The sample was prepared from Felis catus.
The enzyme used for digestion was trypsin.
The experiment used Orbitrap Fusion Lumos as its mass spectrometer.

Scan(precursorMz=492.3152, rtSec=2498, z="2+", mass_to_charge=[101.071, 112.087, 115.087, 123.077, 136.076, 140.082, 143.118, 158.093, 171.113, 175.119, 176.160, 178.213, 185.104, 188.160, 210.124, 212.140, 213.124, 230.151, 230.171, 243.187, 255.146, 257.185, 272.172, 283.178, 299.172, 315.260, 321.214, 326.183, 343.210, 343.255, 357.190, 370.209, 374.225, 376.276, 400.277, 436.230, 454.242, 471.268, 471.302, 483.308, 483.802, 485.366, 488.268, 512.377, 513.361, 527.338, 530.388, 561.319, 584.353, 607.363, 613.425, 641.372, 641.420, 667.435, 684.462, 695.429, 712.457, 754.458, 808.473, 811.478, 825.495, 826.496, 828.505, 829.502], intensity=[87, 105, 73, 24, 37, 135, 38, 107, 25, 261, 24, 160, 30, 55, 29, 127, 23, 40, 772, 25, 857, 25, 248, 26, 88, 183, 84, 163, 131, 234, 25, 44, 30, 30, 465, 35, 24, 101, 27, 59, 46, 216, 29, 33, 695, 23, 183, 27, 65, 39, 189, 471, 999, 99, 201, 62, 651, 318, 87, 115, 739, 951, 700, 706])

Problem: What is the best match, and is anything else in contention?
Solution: [+229.1629]-LGIQAPR, probability 99%

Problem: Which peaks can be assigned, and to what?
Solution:
  175.119 y1 +R
  272.172 y2 +P
  343.210 y3 +A
  471.268 y4 +Q
  584.353 y5 +I
  641.372 y6 +G
  343.255 b1 +[+229.1629]-L
  400.277 b2 +G
  513.361 b3 +I
  641.420 b4 +Q
  712.457 b5 +A
  158.093 y1-17
  255.146 y2-17
  326.183 y3-17
  454.242 y4-17
  695.429 b5-17
  315.260 a1
  485.366 a3
  613.425 a4
  684.462 a5
  483.308 precursor-18^2
  483.802 precursor-17^2
  143.118 internal GI-28
  171.113 internal GI
  299.172 internal GIQ
  370.209 internal GIQA
  101.071 immonium Q
  112.087 immonium R-17
  230.171 cleaved tag

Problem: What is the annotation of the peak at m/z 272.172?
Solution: You are looking at y2 at m/z 272.172, which corresponds to the last 2 residues (PR), charge 1+.